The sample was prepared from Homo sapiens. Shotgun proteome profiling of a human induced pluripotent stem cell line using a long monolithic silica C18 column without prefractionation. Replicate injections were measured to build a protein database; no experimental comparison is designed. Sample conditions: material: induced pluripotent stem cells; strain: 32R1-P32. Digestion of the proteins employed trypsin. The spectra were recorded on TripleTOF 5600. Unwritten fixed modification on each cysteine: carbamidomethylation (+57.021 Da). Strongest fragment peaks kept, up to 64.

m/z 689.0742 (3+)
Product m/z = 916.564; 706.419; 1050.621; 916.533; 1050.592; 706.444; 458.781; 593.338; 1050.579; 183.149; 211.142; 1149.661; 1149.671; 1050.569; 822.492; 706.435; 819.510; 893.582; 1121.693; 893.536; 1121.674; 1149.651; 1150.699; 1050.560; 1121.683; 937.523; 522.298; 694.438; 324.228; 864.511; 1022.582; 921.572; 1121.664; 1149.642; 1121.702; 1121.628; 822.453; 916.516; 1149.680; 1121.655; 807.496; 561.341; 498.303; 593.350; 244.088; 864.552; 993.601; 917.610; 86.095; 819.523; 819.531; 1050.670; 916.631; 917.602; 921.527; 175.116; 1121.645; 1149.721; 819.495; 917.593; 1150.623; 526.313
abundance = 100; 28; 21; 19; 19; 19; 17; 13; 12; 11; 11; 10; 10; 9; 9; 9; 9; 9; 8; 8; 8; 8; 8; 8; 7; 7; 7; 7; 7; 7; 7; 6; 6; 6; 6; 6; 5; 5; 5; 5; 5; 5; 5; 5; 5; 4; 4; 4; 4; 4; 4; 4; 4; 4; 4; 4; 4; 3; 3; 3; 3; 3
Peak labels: 175.116 [y1 +R], 522.298 [y4 +SFL], 593.338 [y5 +A], 706.419 [y6 +L], 819.510 [y7 +I], 916.564 [y8 +P], 458.781 [y8++], 498.303 [b4], 694.438 [b6 +PV], 807.496 [b7 +L], 1050.592 [b10 +GEG], 1149.661 [b11 +V], 1121.664 [a11], 183.149 [int PI-CO], 211.142 [int PI], 324.228 [int PIL], 86.095 [Imm-L/I]
Assignment: IDLRPVLGEGVPILASFLR, probability 99%
Elemental formula: C96H161N25O25
Calculated monoisotopic mass: 2064.2095 Da
Mass error: -4.2 ppm
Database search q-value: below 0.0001
Protein match: Cullin-associated NEDD8-dissociated protein 1 (CAND1, Q86VP6)
Position in protein: 642-660
Organism: Homo sapiens